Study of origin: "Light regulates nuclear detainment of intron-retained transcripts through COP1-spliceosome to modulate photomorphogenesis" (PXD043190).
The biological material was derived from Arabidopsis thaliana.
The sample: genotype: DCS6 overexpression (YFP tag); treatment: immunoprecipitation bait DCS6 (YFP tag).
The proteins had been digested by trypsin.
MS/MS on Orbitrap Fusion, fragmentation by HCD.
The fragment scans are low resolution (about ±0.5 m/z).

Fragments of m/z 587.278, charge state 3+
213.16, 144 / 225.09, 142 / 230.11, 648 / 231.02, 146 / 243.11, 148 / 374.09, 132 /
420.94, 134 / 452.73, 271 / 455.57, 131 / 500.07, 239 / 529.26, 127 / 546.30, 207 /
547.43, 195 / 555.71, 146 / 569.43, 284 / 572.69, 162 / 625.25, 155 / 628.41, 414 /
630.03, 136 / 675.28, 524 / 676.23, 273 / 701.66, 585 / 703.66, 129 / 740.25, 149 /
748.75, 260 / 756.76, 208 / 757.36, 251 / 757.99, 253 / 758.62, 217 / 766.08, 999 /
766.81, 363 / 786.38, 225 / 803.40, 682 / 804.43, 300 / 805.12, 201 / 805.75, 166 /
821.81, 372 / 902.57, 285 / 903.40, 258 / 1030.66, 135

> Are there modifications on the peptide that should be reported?
No, nothing to report.

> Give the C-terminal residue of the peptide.
Lysine, written K.

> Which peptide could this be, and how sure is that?
- TQEEQNQVQENERK (prob. 0.99)

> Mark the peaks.
213.16 → b2-NH3
230.11 → b2
529.26 → y4-NH3
546.30 → y4
572.69 → y9++
675.28 → y5
676.23 → y5 M+1
701.66 → y11++
766.08 → y12++
786.38 → y6-NH3
803.40 → y6
804.43 → y6 M+1
902.57 → y7
1030.66 → y8

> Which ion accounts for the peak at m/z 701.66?
The peak at m/z 701.66 is y11++: the last 11 residues (EQNQVQENERK), charge 2+.